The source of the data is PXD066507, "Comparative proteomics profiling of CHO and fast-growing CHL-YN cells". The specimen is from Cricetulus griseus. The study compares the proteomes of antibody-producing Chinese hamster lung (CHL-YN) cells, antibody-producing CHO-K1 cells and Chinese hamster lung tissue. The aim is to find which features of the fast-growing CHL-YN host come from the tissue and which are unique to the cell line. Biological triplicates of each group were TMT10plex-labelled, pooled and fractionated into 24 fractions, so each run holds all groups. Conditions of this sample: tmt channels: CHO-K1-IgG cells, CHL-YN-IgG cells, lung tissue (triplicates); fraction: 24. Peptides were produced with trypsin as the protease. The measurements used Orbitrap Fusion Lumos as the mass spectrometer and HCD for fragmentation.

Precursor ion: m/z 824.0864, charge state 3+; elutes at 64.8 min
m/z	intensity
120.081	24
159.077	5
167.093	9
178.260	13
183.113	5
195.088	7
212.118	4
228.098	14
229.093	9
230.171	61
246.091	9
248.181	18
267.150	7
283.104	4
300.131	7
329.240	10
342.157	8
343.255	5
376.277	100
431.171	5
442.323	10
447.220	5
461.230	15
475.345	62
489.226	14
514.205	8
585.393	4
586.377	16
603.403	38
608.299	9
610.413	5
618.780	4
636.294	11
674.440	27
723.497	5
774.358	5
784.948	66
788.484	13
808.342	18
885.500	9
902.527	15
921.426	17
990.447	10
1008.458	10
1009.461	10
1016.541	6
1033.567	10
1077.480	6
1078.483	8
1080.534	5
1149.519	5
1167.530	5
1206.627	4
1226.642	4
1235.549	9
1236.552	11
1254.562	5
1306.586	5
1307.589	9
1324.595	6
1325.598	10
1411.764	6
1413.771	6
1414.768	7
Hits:
- FFGHFGDLSSASAIMNNAQVK(+229.16) | 99%
Precursor mass error: +2.4 ppm; Backbone bonds with an ion: 13 of 20; Residues whose order the peaks leave open: F1-H4, G6-D7, S10-A13
Peaks accounted for: 376.277 y1, 475.345 y2, 603.403 y3, 674.440 y4, 788.484 y5, 902.527 y6, 1033.567 y7, 489.226 b4, 636.294 b5, 808.342 b7, 921.426 b8, 1008.458 b9, 1324.595 b13, 585.393 y3-H2O, 586.377 y3-NH3, 885.500 y6-NH3, 1016.541 y7-NH3, 990.447 b9-H2O, 1077.480 b10-H2O, 1235.549 b12-H2O, 1306.586 b13-H2O, 267.150 a2, 461.230 a4, 608.299 a5, 159.077 internal SA, 167.093 internal GH-CO, 195.088 internal GH, 229.093 internal NN, 246.091 internal MN, 300.131 internal NNA, 342.157 internal FGH, 431.171 internal MNNA, 120.081 imm. F, 230.171 intact tag, 1009.461 b9 isotope, 1078.483 b10-H2O isotope, 1236.552 b12-H2O isotope